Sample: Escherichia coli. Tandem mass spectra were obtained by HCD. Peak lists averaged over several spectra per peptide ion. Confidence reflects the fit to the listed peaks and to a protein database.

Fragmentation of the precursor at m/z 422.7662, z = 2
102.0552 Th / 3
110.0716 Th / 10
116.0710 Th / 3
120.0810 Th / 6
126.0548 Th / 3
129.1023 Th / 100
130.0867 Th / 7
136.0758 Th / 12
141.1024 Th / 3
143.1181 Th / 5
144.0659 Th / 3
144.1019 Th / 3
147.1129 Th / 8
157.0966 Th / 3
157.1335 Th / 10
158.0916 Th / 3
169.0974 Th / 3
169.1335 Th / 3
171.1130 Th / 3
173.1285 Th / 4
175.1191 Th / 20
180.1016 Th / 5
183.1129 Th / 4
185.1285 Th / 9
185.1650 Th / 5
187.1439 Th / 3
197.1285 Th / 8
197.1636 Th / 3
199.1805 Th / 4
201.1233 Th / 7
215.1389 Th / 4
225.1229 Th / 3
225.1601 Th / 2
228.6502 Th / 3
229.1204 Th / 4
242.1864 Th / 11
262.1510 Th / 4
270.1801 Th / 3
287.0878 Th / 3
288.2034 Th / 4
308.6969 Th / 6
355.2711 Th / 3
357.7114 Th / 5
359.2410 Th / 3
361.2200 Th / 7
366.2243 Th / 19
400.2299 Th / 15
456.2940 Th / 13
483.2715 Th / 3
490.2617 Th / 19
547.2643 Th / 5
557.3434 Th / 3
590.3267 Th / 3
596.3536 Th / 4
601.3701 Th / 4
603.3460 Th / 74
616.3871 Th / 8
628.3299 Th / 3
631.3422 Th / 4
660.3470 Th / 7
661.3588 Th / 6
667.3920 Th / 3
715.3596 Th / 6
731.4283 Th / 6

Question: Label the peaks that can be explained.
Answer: 175.12 = y1; 262.15 = y2; 361.22 = y3; 490.26 = y4; 603.35 = y5; 366.22 = y6 2+; 242.19 = b2; 355.27 = b3; 158.09 = y1-NH3; 357.71 = y6-NH3 2+; 225.16 = b2-NH3; 102.06 = E immonium

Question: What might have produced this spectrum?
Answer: LKLEVSR
Match confidence: near certain

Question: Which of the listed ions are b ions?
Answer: b2 and b3.